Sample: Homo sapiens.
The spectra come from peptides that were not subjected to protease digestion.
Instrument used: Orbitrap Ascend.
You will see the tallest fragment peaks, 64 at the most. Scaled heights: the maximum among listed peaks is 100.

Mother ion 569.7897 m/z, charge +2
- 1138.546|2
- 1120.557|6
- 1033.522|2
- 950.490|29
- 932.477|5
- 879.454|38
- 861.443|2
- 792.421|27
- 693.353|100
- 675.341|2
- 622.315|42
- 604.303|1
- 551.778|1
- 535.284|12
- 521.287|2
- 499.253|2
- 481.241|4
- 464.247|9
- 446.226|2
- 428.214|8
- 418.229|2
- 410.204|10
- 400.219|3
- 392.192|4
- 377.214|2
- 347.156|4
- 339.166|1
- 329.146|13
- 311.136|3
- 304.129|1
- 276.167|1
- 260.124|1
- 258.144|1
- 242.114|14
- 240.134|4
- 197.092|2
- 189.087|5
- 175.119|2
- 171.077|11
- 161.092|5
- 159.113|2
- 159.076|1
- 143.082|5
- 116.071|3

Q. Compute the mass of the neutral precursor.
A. 1137.565 Da, from (m/z − 1.00728) × 2.

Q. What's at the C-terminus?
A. Arginine, R.

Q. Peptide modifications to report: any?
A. No modification to report.

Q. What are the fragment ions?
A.
- y1 +R, 175.119
- y2 +T, 276.167
- y3 +T, 377.214
- y4 +S, 464.247
- y5 +A, 535.284
- y6 +S, 622.315
- y7 +A, 693.353
- y8 +V, 792.421
- y9 +S, 879.454
- y10 +A, 950.490
- b2 +ST, 189.087
- b3 +A, 260.124
- b4 +S, 347.156
- b5 +V, 446.226
- y9-H2O, 861.443
- y10-H2O, 932.477
- y11-H2O, 1033.522
- b2-H2O, 171.077
- b3-H2O, 242.114
- b4-H2O, 329.146
- b5-H2O, 428.214
- b6-H2O, 499.253
- a2, 161.092
- a5, 418.229
- int. AS, 159.076
- int. ASV-H2O, 240.134
- int. ASV, 258.144

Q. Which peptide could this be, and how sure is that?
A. STASVASASTTR
Reliability: secure

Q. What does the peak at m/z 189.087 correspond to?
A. Peak m/z 189.087 -> b2: the first 2 residues (ST), charge 1+.